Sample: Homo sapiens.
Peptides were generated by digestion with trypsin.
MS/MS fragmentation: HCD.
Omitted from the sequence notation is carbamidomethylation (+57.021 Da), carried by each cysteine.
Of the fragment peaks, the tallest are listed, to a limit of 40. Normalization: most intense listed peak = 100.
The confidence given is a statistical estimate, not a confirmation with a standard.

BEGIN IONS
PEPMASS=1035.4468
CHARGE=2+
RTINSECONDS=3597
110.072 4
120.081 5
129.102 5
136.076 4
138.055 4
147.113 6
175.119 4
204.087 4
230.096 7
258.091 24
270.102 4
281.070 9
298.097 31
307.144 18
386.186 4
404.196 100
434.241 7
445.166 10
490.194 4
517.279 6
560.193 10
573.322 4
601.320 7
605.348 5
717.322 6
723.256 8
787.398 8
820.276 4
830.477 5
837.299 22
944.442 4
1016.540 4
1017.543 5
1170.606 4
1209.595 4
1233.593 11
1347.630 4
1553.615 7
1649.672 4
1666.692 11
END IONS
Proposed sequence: CHFDYNPYNDNLIPCK
How sure: secure, 99%
Mods: only the fixed ones; Chemical formula: C91H128N24O28S2; Monoisotopic mass: 2068.8771 Da; Error: +0.9 ppm; Matched intensity: 81%; Bond coverage: 9 of 15; Protein: Protein PALS2 (PALS2, Q9NZW5); Position in protein: 222-237; Precursor neutral mass: 2068.879 Da; Order not shown by the fragments: C1-H2, P7-L12
Assignments: 110.072 = Imm-H | 120.081 = Imm-F | 129.102 = y1-H2O | 136.076 = Imm-Y | 147.113 = y1 | 230.096 = int(PC-CO) | 258.091 = int(PC) | 270.102 = a2 | 298.097 = b2 | 307.144 = y2 | 386.186 = y3-H2O | 404.196 = y3 | 445.166 = b3 | 490.194 = int(DYNP) | 517.279 = y4 | 560.193 = b4 | 717.322 = int(PYNDNL) | 723.256 = b5 | 820.276 = b6-NH3 | 837.299 = b6 | 1233.593 = y10 | 1347.630 = y11 | 1553.615 = b12 | 1649.672 = b13-NH3 | 1666.692 = b13